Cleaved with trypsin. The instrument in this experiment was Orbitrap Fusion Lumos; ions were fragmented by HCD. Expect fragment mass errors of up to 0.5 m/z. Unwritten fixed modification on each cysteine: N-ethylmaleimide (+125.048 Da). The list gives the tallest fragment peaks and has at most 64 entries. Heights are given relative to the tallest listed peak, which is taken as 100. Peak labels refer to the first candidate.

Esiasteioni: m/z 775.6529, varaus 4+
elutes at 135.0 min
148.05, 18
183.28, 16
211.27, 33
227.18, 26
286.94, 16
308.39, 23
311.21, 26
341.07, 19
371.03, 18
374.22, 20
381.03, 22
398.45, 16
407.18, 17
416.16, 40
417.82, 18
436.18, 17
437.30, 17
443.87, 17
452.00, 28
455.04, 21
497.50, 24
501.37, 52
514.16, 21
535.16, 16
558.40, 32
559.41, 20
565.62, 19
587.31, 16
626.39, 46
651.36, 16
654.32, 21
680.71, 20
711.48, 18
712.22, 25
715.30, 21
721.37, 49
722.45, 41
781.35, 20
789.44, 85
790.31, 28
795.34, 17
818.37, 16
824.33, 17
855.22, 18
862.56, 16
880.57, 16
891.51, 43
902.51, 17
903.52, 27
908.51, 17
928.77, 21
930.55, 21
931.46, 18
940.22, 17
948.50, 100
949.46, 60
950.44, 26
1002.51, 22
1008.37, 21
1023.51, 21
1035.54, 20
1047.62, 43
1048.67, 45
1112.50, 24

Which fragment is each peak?
b3	416.16
y7++	417.82
y4	501.37
y5	558.40
b5	626.39
y6	721.37
b6	789.44
b6 iso1	790.31
y8	891.51
b7	902.51
y9-H2O	930.55
y9	948.50
y9 iso1	949.46
y10	1047.62

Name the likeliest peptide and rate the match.
[Delta:H(2)C(2)]-LM[Oxidation]EPIYLVEIQCPEQVVGGIYGVLNR - 0.90

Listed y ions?
y4, y5, y6, y7, y8, y9 and y10.

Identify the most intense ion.
m/z 948.50 represents y9, namely the last 9 residues (GGIYGVLNR), charge 1+.

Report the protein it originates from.
Elongation factor 2 (EEF2, P13639, Homo sapiens), residues 740 to 765; the same sequence is also encoded elsewhere (other genes: 1).